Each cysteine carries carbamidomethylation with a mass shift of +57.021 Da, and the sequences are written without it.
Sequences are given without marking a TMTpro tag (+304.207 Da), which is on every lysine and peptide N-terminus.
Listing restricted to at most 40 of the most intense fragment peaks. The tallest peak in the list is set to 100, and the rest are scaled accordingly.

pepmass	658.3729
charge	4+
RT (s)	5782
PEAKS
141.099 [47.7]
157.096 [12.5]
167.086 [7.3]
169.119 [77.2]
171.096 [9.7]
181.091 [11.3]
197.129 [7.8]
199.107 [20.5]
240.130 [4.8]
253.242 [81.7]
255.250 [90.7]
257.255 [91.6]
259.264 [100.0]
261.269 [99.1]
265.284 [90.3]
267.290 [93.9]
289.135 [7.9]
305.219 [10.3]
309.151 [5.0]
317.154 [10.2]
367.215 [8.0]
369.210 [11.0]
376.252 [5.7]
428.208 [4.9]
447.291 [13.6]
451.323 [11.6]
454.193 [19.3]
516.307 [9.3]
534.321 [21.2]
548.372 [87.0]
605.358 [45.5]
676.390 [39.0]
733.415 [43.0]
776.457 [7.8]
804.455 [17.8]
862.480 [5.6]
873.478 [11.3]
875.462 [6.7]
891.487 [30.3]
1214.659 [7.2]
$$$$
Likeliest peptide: AASAAGASPAATPVAPESGTIPK (90%)
PTMs: only the fixed ones; Calculated mass: 2629.4572 Da; Matched intensity: 27%; Bond coverage: 10 of 22; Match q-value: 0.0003; From protein: Alkylglycerone-phosphate synthase (Agps, A0A8C2LHC6); Organism: Cricetulus griseus; Residues whose order the peaks leave open: P9-I21
Ions assigned: 376.25 = b1; 447.29 = b2; 451.32 = y1; 516.31 = b3-H2O; 534.32 = b3; 548.37 = y2; 605.36 = b4; 676.39 = b5; 733.42 = b6; 776.46 = a7; 804.46 = b7; 873.48 = b8-H2O; 891.49 = b8

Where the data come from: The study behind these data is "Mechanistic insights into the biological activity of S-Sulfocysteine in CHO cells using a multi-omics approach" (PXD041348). Sample origin: Cricetulus griseus. Conditions of this sample: run type: fraction series; strain: CHO-K1 GS; material: cells; extract: tryptic peptides, high pH reversed-phase fraction; fraction: fraction 3. Proteins were digested with trypsin. The peptides were measured on timsTOF Pro.